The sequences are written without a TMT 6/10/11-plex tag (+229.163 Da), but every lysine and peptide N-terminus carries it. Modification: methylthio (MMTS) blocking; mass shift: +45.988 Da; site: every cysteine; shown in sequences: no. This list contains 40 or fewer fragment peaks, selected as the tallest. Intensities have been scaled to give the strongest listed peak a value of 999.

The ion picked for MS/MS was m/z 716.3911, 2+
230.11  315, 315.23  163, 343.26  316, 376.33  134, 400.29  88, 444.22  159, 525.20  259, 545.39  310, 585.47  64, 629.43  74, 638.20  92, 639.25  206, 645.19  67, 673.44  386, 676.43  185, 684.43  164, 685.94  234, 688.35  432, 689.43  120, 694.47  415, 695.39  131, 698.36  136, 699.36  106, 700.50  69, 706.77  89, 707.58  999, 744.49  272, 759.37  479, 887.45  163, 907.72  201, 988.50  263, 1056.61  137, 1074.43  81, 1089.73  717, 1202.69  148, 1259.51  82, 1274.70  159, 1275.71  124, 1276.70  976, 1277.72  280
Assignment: LTTQAYCK, probability 99%
Modifications: only the fixed ones; Chemical formula: C57[13C]8H108N12[15N]2O17S2; Calculated monoisotopic mass: 1430.7667 Da; Intensity explained: 54%; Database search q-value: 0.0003; From protein: ER membrane protein complex subunit 8 (EMC8, O43402); Measured neutral mass: 1430.768 Da; Order not fixed by the main ion series: none
Assigned peaks:
230.11  315 unknown, 315.23  163 a1+, 343.26  316 b1+, 376.33  134 y1+, 400.29  88 unknown, 444.22  159 y5++ or b2+, 525.20  259 y2+, 545.39  310 b3+, 585.47  64 unknown, 629.43  74 unknown, 638.20  92 unknown, 639.25  206 unknown, 645.19  67 unknown, 673.44  386 b4+, 676.43  185 unknown, 684.43  164 unknown, 685.94  234 unknown, 688.35  432 y3+, 689.43  120 y3+ 13C, 694.47  415 unknown, 695.39  131 unknown, 698.36  136 unknown, 699.36  106 unknown, 700.50  69 unknown, 706.77  89 unknown, 707.58  999 p-H2O++, 744.49  272 b5+, 759.37  479 y4+, 887.45  163 y5+, 907.72  201 unknown, 988.50  263 y6+, 1056.61  137 b7+, 1074.43  81 unknown, 1089.73  717 y7+, 1202.69  148 unknown, 1259.51  82 unknown, 1274.70  159 unknown, 1275.71  124 unknown, 1276.70  976 unknown, 1277.72  280 unknown

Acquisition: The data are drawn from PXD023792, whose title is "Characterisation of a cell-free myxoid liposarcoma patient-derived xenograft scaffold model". Sample organism: Homo sapiens. Sample conditions: material: decellularised tumour scaffold; clinical group: myxoid liposarcoma. Proteins were proteolysed with trypsin. The measurements used Orbitrap Fusion as the mass spectrometer and CID for fragmentation. Expect fragment mass errors of up to 0.5 m/z.